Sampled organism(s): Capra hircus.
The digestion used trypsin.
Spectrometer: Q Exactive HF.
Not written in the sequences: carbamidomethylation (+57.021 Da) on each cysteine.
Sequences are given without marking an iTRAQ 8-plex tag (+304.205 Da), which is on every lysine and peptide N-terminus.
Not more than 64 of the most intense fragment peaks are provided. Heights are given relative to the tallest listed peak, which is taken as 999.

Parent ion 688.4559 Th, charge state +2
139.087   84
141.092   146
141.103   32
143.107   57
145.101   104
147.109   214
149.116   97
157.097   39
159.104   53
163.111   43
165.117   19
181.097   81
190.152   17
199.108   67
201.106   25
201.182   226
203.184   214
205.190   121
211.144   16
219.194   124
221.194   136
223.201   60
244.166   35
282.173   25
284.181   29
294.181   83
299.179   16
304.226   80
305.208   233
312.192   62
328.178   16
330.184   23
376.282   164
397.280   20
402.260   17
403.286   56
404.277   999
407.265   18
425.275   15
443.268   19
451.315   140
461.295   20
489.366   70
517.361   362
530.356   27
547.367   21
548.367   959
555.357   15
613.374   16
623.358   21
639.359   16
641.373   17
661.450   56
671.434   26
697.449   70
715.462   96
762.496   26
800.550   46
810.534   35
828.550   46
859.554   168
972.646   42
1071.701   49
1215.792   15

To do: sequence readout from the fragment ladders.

At charge 2+, a precursor m/z of 688.4559 gives a neutral mass of 1374.897 Da.

y ions: C-terminus first, starting mass water plus a proton (19.018):
y1 451.315: +432.297 = K(+304.21)
y2 548.367: +97.052 = P
y3 661.450: +113.083 = L/I
y4 762.496: +101.046 = T
y5 859.554: +97.058 = P
Remainder from the last y ion to MH+: 516.35 = maybe L/I + V, after taking off the terminal +304.21; order not shown

The b ladder begins at 1.007 (a proton) and is read from the N-terminus:
b1 404.277: +403.270 = V with the terminal +304.21
b2 517.361: +113.084 = L/I
b4 715.462: +198.101 = maybe P + T; order not shown
b5 828.550: +113.088 = L/I
Spacing between the final b ion and MH+ minus water: 529.34 = maybe K(+304.21) + P; order not shown

Match = VLPTIPK, mass (calc.) = 1374.906 Da. Telling L from I takes more than these masses.

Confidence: 0.99
What each peak is:
404.277: b1+
548.367: y2+
517.361: b2+
305.208: intact tag
859.554: y5+
376.282: a1+
451.315: y1+
715.462: b4+
181.097: int. PT-H2O
697.449: b4-H2O+
489.366: a2+
199.108: int. PT
661.450: y3+
800.550: a5+
828.550: b5+
810.534: b5-H2O+
530.356: y2-H2O+
762.496: y4+
211.144: int. LP
425.275: int. LPTI